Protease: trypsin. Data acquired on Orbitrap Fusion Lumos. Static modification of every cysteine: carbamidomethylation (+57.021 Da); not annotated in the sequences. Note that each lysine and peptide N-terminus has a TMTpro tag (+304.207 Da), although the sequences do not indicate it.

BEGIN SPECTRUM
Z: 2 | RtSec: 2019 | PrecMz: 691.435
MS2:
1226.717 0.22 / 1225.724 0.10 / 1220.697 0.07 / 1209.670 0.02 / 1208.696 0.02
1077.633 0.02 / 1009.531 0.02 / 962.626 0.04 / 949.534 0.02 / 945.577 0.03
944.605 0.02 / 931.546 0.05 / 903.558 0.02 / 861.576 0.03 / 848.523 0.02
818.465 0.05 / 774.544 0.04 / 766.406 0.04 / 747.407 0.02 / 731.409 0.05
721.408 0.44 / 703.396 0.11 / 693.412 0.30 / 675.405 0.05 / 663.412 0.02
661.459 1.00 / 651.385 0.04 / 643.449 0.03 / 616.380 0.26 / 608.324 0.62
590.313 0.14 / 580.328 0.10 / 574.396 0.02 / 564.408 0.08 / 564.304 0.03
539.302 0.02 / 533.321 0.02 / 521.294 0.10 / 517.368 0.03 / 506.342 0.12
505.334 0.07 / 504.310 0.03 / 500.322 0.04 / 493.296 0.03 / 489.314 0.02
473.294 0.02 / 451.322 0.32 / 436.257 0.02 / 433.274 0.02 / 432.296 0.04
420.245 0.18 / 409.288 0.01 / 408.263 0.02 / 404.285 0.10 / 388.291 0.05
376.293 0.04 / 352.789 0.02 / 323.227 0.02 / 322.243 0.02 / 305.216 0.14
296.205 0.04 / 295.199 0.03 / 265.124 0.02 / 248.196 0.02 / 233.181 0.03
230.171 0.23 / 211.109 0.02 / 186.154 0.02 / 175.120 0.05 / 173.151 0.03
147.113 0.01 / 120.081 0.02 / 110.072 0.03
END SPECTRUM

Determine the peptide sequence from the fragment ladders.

Precursor (2+) at m/z 691.435: neutral mass 1380.855 Da.

The y-ion series, read from the C-terminus, with a start of 19.018 (water plus a proton):
y1 451.322: +432.304 = K(+304.21)
y2 564.408: +113.086 = L/I
y3 661.459: +97.051 = P
y4 774.544: +113.085 = L/I
y5 861.576: +87.032 = S
y6 962.626: +101.050 = T
Last y ion to MH+: 419.24 = D with the terminal +304.21

b ladder, starting at 1.007 for a proton, read from the N-terminus:
b1 420.245: +419.238 = D with the terminal +304.21
b2 521.294: +101.049 = T
b3 608.324: +87.030 = S
b4 721.408: +113.084 = L/I
b5 818.465: +97.057 = P
b6 931.546: +113.081 = L/I
Delta (MH+ - H2O - last b): 432.31 = K(+304.21)

The peptide that matches is DTSIPLK, with a calculated mass of 1380.847 Da. Caveat: nothing in these steps tells L from I.

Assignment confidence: 0.99
Identified fragments: 305.216 cleaved tag, 420.245 b1, 451.322 y1, 493.296 a2, 521.294 b2, 564.408 y2, 580.328 a3, 590.313 b3-H2O, 608.324 b3, 643.449 y3-H2O, 661.459 y3, 693.412 a4, 703.396 b4-H2O, 721.408 b4, 774.544 y4, 818.465 b5, 861.576 y5, 903.558 a6, 931.546 b6, 962.626 y6